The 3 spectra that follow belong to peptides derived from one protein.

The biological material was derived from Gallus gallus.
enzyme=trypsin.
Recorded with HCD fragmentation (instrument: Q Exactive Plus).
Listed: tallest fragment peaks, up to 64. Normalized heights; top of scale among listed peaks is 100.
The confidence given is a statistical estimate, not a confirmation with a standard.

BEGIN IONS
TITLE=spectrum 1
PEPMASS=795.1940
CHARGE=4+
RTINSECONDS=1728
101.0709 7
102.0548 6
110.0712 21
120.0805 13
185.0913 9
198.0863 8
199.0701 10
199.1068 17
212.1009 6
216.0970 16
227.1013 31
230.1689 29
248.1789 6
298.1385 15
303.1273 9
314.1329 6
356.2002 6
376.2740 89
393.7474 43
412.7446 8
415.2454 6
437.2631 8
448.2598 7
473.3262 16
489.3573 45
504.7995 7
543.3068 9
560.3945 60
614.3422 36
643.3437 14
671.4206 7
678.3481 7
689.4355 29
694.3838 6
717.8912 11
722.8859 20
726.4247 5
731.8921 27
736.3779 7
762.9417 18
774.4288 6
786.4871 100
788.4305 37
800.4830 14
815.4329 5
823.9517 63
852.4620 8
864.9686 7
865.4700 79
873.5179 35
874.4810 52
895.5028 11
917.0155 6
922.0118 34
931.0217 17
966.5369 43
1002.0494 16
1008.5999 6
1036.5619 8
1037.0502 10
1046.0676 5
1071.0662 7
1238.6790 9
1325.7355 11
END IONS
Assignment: [TMT6plex]-NAQAPLALTESHLATLAASSQSPEAIK[TMT6plex]
Confidence: high
Lower-ranked matches: none close
Peak identities:
786.4871,y5
376.2740,y1
865.4700,b15-H2O^2+
823.9517,b14^2+
560.3945,y3
874.4810,b15^2+
489.3573,y2
393.7474,y5^2+
966.5369,b17^2+
788.4305,b13^2+
614.3422,b4
873.5179,y6
922.0118,b16-H2O^2+
227.1013,int. PE
230.1689,intact tag
689.4355,y4
731.8921,b12^2+
110.0712,immonium H
722.8859,b12-H2O^2+
931.0217,b16^2+
199.1068,int. PE-CO
216.0970,int. SQ
1002.0494,b18^2+
298.1385,int. PEA
1037.0502,b19-NH3^2+
543.3068,b3
303.1273,int. SSQ
185.0913,int. SP
1238.6790,b10
198.0863,int. SQ-H2O
437.2631,y6^2+
1036.5619,b19-H2O^2+
671.4206,y4-H2O
101.0709,immonium Q
1008.5999,b8
314.1329,int. SPE
415.2454,b2
102.0548,immonium E
815.4329,b14-NH3^2+

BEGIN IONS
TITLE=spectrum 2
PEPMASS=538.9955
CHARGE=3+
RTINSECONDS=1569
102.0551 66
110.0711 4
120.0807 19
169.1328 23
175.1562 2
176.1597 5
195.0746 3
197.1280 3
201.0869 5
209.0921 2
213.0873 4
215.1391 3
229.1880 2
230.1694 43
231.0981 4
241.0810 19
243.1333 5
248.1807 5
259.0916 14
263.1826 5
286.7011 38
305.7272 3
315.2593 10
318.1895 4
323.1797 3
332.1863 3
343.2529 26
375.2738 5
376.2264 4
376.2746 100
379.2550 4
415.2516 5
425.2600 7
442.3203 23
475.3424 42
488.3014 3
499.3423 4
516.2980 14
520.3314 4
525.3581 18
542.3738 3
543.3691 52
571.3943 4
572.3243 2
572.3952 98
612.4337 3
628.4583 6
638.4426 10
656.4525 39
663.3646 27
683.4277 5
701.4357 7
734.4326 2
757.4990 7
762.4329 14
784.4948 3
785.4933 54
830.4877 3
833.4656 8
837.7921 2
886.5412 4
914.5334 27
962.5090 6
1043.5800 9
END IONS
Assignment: [TMT6plex]-IVTLEEEPVK[TMT6plex]
Confidence: high
Lower-ranked matches: none close
Peak identities:
376.2746,y1
572.3952,y3
102.0551,immonium E
785.4933,b5
543.3691,b3
230.1694,intact tag
475.3424,y2
656.4525,b4
286.7011,y3^2+
914.5334,b6
343.2529,b1
169.1328,int. PV-CO
442.3203,b2
241.0810,int. EE-H2O
525.3581,b3-H2O
259.0916,int. EE
315.2593,a1
638.4426,b4-H2O
1043.5800,b7
701.4357,y4
757.4990,a5
628.4583,a4
243.1333,int. LE
683.4277,y4-H2O
886.5412,a6
231.0981,int. EE-CO
215.1391,int. TL
197.1280,int. PV

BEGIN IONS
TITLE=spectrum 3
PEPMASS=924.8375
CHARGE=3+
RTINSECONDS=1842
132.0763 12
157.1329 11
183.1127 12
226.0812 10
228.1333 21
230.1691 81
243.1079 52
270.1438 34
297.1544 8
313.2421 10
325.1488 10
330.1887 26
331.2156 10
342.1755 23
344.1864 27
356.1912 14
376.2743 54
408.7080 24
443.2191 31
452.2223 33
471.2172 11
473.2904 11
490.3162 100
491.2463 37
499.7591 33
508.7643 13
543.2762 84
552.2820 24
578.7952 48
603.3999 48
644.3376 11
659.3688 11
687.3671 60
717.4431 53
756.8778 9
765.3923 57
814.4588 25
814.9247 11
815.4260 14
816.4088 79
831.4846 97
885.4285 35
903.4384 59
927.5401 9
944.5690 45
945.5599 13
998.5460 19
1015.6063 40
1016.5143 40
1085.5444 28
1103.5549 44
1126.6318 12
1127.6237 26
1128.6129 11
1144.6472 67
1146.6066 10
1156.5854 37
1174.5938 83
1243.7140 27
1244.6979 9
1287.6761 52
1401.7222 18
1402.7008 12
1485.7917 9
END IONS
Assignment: [TMT6plex]-TC[Carbamidomethyl]PVESLSAINQVEALNNLNK[TMT6plex]
Confidence: high
Lower-ranked matches: none close
Peak identities:
490.3162,y2
831.4846,y5
1174.5938,b9
230.1691,intact tag
816.4088,b5
1144.6472,y8
687.3671,b4
903.4384,b6
376.2743,y1
717.4431,y4
243.1079,int. NQ
1287.6761,b10
603.3999,y3
944.5690,y6
1103.5549,b8
1015.6063,y7
1016.5143,b7
491.2463,b2
1156.5854,b9-H2O
885.4285,b6-H2O
1085.5444,b8-H2O
1243.7140,y9
1127.6237,y8-NH3
814.4588,y5-NH3
342.1755,int. NQV
228.1333,int. IN
1401.7222,b11
356.1912,int. INQ
1126.6318,y8-H2O
659.3688,a4
473.2904,y2-NH3
471.2172,int. NQVE
331.2156,b1
927.5401,y6-NH3

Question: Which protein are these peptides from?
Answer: Dual E2 ubiquitin-conjugating enzyme/E3 ubiquitin-protein ligase BIRC6 (BIRC6, A0A8V0XP61).